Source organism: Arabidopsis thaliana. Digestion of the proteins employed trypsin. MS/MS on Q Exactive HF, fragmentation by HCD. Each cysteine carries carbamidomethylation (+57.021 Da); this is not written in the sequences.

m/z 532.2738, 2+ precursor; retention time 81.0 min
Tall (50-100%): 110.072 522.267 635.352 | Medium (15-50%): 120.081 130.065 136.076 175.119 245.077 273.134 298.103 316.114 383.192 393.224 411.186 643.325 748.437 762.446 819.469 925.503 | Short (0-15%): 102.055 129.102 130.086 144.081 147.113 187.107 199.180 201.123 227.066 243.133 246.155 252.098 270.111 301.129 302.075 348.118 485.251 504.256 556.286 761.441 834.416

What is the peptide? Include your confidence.
EN[Deamidated]ALLEFAR
Probability correct: 0.95

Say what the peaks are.
175.119 -> y1, 246.155 -> y2, 393.224 -> y3, 522.267 -> y4, 635.352 -> y5, 748.437 -> y6, 819.469 -> y7, 245.077 -> b2, 316.114 -> b3, 504.256 -> y4-H2O, 227.066 -> b2-H2O, 298.103 -> b3-H2O, 411.186 -> b4-H2O, 102.055 -> a1, 243.133 -> int LE, 120.081 -> F immonium

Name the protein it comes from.
Cysteine proteinase inhibitor 6 (CYS6, Q8H0X6), residues 67 to 75 (not unique: other genes encoding it, 3).

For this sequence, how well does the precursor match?
Compared with the calculated m/z (532.2746), the error amounts to -1.4 ppm.

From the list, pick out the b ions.
b2 and b3.

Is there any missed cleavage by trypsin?
Missed sites: 0.